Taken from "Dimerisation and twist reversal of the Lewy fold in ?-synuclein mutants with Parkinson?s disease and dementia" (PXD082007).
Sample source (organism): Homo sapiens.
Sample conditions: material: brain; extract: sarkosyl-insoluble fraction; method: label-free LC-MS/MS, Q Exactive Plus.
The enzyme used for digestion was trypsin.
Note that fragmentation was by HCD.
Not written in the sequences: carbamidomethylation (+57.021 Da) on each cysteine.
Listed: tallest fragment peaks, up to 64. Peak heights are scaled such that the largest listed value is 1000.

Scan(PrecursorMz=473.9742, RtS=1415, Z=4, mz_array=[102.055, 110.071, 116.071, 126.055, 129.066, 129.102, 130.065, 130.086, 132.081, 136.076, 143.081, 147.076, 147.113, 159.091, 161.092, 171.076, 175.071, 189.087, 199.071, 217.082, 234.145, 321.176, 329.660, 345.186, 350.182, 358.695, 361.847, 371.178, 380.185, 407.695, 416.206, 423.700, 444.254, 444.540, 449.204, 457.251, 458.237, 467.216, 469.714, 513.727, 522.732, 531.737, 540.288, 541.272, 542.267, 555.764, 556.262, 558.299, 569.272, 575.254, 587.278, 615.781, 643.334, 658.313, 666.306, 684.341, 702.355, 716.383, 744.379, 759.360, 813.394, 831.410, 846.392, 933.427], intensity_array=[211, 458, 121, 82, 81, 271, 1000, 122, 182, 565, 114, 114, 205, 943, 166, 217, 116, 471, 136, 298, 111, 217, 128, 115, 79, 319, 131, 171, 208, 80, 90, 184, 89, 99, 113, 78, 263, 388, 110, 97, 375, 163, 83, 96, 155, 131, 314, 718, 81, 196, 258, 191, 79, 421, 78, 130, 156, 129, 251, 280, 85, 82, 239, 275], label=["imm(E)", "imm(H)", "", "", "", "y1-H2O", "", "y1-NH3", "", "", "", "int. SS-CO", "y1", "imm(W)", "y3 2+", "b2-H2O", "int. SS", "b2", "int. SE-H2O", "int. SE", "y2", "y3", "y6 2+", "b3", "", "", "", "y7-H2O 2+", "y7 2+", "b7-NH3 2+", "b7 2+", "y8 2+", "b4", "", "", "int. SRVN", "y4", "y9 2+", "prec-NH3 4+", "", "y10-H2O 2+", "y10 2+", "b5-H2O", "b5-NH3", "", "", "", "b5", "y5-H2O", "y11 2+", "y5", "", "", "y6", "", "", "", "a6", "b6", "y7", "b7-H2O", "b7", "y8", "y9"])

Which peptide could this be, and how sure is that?
TSRVNWSESSTAEHSSK
Match confidence: 0.99
Next best: none found

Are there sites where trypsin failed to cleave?
1 missed: after R3.

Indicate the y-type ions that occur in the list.
y1, y2, y3, y4, y5, y6, y7, y8, y9, y10 and y11.